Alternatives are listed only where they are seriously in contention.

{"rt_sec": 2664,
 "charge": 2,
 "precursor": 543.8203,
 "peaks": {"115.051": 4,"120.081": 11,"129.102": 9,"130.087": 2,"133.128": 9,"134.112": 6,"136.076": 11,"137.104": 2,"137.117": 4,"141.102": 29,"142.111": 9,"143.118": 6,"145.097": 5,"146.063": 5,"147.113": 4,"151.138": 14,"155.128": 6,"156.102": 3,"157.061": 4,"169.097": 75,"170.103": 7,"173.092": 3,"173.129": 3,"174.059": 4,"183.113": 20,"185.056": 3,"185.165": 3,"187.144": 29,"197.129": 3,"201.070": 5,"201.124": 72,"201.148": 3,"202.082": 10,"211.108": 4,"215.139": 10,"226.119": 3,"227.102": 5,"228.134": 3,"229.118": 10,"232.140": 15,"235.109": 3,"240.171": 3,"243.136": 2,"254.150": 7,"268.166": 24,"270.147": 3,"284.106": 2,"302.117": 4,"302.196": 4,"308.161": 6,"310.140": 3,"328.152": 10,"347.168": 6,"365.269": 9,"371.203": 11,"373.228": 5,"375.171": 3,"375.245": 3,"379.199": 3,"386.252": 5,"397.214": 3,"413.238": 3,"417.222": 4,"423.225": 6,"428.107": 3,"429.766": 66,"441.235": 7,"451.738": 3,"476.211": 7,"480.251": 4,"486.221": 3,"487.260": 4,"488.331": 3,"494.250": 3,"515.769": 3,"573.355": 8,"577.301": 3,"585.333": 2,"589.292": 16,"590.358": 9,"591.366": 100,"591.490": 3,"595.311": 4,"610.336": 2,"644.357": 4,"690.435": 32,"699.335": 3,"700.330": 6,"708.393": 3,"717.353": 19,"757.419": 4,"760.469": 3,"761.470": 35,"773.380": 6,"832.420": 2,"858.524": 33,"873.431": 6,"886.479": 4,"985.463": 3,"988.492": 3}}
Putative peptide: EVPAVPETLK(+4) (very high, 99%)
Calculated monoisotopic mass: 1085.6270 Da
Cleavages seen: 6 of 9
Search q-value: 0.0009
From protein: Large ribosomal subunit protein uL30 (RPL7, P18124)
Organism: Homo sapiens
Measured neutral mass: 1085.626 Da
Stretches of unproven order: E1-V2, P6-E7, T8-L9
Interpreted peaks: 133.128 -> y1-H2O, 134.112 -> y1-NH3, 141.102 -> internal PA-CO, 151.138 -> y1, 169.097 -> internal PA, 170.103 -> internal PA iso1, 187.144 -> internal TL-CO, 197.129 -> internal VP, 201.124 -> a2, 211.108 -> b2-H2O, 215.139 -> internal TL, 227.102 -> internal PE, 229.118 -> b2, 268.166 -> internal VPA, 308.161 -> b3-H2O, 310.140 -> internal PET-H2O, 328.152 -> internal PET, 365.269 -> y3, 379.199 -> b4-H2O, 397.214 -> b4, 429.766 -> y8 2+, 441.235 -> internal PETL, 573.355 -> y5-H2O, 591.366 -> y5, 595.311 -> internal PAVPET, 690.435 -> y6, 761.470 -> y7, 858.524 -> y8

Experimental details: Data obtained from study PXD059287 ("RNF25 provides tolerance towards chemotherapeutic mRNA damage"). The sample is from Homo sapiens. The sample was digested using trypsin. Measured on Q Exactive Plus (HCD).